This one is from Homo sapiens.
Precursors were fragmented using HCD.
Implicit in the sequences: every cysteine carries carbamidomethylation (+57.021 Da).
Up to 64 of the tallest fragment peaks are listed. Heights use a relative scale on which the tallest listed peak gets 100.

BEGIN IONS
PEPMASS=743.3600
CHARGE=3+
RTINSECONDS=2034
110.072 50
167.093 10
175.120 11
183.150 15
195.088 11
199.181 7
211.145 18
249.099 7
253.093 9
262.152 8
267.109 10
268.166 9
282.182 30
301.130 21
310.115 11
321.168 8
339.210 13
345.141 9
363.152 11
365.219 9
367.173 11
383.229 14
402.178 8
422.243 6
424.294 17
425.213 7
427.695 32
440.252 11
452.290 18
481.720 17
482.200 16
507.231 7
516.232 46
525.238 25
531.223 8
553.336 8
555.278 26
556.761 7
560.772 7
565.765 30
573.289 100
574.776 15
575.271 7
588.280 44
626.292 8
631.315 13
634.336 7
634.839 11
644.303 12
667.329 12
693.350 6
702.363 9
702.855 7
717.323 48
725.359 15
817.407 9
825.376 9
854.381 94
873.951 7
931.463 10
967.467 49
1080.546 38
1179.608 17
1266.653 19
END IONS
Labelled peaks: 854.38 is y(6); 110.07 is H immonium; 967.47 is y(7); 717.32 is y(5); 516.23 is b(10)-H2O^2; 588.28 is y(4); 1080.55 is y(8); 427.70 is y(6)^2; 565.77 is b(11)-H2O^2; 525.24 is b(10)^2; 1266.65 is y(10); 481.72 is b(9)^2; 1179.61 is y(9); 482.20 is b(5); 574.78 is b(11)^2; 631.32 is b(12)^2; 310.12 is GHD internal; 175.12 is y(1); 367.17 is b(4); 195.09 is GH internal; 267.11 is EH internal; 167.09 is GH-CO internal; 931.46 is y(15)^2; 702.36 is y(11)^2; 817.41 is y(13)^2; 825.38 is b(8); 253.09 is HD internal; 262.15 is y(2); 873.95 is y(14)^2; 425.21 is y(3); 249.10 is EH-H2O internal; 693.35 is y(11)-H2O^2
Top candidate: ATGHDITEHSVLIHEYYSR
Est. probability: 90%
Competing matches: -
Modified residues: none | Chemical formula: C98H146N28O32 | Monoisotopic mass: 2227.0658 Da | Precursor mass error: -3.4 ppm | Bonds covered: 14 of 18 | Protein's organism: Homo sapiens | Measured neutral mass: 2227.058 Da | Order not shown by the fragments: A1-H4, T7-E8